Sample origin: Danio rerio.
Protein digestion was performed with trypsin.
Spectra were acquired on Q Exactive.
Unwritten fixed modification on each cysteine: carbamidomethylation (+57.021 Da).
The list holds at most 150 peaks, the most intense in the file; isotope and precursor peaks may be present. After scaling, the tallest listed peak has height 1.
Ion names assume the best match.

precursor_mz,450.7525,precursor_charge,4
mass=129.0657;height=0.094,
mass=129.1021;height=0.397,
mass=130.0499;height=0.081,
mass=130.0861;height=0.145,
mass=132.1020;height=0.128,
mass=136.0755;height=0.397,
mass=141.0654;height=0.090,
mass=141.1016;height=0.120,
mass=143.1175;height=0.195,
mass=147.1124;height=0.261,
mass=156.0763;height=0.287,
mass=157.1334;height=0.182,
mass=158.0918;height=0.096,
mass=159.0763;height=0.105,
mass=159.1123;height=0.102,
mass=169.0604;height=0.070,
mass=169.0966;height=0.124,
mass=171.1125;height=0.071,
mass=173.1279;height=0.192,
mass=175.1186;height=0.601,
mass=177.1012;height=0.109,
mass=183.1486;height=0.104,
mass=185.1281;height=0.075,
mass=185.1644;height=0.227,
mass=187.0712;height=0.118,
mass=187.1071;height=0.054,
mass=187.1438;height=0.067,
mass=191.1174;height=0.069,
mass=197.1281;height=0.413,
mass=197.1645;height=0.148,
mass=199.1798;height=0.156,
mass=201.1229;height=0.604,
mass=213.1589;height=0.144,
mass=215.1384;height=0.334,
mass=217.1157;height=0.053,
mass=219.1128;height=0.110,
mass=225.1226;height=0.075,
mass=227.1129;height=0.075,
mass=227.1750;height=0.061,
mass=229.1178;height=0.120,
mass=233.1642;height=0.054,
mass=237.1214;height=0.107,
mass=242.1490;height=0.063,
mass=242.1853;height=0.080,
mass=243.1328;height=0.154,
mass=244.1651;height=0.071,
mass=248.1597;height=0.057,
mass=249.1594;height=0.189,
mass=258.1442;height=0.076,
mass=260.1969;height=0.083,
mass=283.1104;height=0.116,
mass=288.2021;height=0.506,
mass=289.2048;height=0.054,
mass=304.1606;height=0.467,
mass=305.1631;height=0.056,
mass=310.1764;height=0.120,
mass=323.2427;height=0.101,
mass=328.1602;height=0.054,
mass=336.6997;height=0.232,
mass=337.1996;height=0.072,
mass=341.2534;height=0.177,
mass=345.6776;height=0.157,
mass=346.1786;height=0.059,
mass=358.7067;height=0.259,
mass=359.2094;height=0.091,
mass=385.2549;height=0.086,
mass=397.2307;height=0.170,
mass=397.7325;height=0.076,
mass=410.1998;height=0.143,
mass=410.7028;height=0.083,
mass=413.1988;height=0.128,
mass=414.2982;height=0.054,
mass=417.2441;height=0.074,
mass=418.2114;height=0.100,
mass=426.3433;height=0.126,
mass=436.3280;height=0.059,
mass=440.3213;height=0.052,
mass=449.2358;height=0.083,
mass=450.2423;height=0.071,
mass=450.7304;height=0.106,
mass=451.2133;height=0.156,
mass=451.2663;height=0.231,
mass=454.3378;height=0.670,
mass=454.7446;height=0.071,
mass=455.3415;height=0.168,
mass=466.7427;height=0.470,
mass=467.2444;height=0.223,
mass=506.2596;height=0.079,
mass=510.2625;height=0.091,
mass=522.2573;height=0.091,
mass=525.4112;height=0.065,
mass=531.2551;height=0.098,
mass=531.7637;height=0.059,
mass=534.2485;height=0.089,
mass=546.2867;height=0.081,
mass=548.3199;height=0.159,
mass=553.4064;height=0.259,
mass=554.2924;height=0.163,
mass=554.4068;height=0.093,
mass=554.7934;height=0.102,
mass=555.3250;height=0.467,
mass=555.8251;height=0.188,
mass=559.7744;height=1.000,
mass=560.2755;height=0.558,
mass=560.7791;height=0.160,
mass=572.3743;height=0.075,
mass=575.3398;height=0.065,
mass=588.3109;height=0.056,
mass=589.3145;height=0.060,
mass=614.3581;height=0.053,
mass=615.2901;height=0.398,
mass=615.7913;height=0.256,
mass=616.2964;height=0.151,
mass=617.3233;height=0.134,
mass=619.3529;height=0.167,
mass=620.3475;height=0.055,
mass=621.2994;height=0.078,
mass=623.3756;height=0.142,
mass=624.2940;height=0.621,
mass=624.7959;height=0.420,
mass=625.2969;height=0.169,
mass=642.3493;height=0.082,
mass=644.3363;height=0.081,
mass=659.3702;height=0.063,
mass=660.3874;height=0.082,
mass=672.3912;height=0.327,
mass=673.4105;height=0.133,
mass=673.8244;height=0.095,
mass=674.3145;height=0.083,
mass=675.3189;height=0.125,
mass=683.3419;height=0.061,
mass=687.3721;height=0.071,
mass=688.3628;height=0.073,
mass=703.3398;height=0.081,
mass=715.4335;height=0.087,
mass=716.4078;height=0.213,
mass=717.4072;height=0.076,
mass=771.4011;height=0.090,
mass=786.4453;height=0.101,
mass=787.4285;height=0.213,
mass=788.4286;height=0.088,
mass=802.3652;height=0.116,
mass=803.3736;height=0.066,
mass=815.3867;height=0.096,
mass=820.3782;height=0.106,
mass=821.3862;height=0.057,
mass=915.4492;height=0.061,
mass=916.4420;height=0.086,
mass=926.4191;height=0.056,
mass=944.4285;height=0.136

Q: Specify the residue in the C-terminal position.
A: That is arginine (R).

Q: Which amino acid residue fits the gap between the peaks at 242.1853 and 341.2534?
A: With a residue mass of 99.0684, valine (V) matches the gap of 99.0681.

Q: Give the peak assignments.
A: 559.7744 y9++; 454.3378 b4; 624.2940 y10++; 175.1186 y1; 560.2755 y9++ isotope; 466.7427 y7++; 304.1606 y2; 624.7959 y10++ isotope; 615.2901 y10-H2O++; 553.4064 b5; 615.7913 y10-H2O++ isotope; 467.2444 y7++ isotope; 341.2534 b3; 625.2969 y10++ 2nd isotope; 455.3415 b4 isotope; 560.7791 y9++ 2nd isotope; 345.6776 y5++; 616.2964 y10-H2O++ 2nd isotope; 410.1998 y6++; 426.3433 a4; 802.3652 y6-NH3; 323.2427 b3-H2O; 158.0918 y1-NH3; 673.8244 y11++; 554.4068 b5 isotope; 522.2573 y8-H2O++; 534.2485 y4; 410.7028 y6++ isotope; 242.1853 b2; 803.3736 y6-NH3 isotope; 525.4112 a5; 915.4492 y7-NH3; 346.1786 y5++ isotope; 436.3280 b4-H2O; 305.1631 y2 isotope

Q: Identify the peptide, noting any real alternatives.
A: KLVIVEGELERTEER (prob. 99%)

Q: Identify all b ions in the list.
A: b2, b3, b4 and b5.